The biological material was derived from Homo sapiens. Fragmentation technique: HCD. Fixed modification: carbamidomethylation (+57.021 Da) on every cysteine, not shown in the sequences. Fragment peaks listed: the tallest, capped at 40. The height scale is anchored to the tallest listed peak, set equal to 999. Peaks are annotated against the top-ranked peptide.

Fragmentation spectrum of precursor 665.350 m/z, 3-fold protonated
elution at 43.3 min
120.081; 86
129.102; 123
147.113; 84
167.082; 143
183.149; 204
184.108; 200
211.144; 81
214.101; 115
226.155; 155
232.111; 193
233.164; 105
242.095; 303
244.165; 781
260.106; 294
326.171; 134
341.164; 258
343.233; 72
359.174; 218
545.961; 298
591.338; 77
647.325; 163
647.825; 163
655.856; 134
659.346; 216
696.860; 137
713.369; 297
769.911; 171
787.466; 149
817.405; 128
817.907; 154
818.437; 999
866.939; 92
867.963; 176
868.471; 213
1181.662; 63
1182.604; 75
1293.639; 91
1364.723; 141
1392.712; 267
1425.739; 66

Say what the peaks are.
* 147.113 = y1 +K
* 244.165 = y2 +P
* 343.233 = y3 +V
* 1181.662 = y11
* 591.338 = y11^2
* 655.856 = y12^2 +E
* 1425.739 = y13 +D
* 713.369 = y13^2
* 769.911 = y14^2 +L
* 818.437 = y15^2 +P
* 545.961 = y15^3
* 867.963 = y16^2 +V
* 260.106 = b2 +QM
* 359.174 = b3 +V
* 129.102 = y1-H2O
* 226.155 = y2-H2O
* 242.095 = b2-H2O
* 341.164 = b3-H2O
* 817.405 = b15-H2O^2
* 866.939 = b16-H2O^2
* 232.111 = a2
* 659.346 = prec-H2O^3
* 183.149 = int(PL-CO)
* 211.144 = int(PL)
* 326.171 = int(PLD)
* 817.907 = b15-H2O^2+i
* 868.471 = y16^2+i

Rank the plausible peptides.
QMVPLDEGASERPLQVPK
Reliability: 99%
Close rivals: nothing close